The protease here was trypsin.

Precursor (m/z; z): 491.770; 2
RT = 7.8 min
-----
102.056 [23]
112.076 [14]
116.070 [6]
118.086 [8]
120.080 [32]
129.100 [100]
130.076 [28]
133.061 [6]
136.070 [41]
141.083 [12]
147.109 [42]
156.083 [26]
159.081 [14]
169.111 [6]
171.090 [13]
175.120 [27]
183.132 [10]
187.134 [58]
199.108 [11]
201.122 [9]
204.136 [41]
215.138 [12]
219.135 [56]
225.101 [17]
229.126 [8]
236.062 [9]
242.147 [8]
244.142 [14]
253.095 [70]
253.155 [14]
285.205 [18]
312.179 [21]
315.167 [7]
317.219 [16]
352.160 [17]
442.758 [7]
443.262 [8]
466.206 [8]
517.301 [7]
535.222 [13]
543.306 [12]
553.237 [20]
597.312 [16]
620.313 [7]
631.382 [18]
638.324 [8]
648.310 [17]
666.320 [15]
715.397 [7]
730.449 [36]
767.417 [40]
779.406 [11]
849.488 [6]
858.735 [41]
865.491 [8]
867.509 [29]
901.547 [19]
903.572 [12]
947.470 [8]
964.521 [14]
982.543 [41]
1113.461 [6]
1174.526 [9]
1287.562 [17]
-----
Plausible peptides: {"DHVNSLLGK": 0.99}
Modifications: none
Molecular formula: C42H71N13O14
Bonds covered: 7 of 8
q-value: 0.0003
Observed mass: 981.525 Da
Assigned peaks: 204.14 y2 | 317.22 y3 | 631.38 y6 | 730.45 y7 | 867.51 y8 | 253.10 b2 | 352.16 b3 | 466.21 b4 | 553.24 b5 | 666.32 b6 | 779.41 b7 | 849.49 y8-18 | 535.22 b5-18 | 648.31 b6-18 | 225.10 a2 | 638.32 a6 | 315.17 internal NSL